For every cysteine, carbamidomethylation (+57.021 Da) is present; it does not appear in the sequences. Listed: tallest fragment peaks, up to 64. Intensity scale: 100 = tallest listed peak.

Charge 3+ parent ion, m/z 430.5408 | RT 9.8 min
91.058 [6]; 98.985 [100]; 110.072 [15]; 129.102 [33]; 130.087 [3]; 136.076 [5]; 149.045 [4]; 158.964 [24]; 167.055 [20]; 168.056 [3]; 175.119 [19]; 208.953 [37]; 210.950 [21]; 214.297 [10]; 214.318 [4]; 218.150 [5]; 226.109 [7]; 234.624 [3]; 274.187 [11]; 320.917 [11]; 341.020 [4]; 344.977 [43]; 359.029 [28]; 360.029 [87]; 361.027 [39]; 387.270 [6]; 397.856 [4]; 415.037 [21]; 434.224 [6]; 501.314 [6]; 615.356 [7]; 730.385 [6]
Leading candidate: KM[+15.9949]M[+15.9949]HDNNLVR (fairly confident)
Molecular formula: C51H88N18O17S2
Calculated monoisotopic mass: 1288.6016 Da
Error: -0.8 ppm
Bond coverage: 7 of 9
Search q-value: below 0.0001
Organism: Dreissena polymorpha
Neutral mass: 1288.601 Da
Fragment ions:
175.119 y1
110.072 H immonium
274.187 y2
615.356 y5
387.270 y3
730.385 y6
501.314 y4
434.224 y7²⁺

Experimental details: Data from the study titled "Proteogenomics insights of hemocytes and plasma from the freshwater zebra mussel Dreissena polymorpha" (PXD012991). The sample analysed here came from Dreissena polymorpha. For digestion, trypsin was used. For these measurements the instrument was Q Exactive.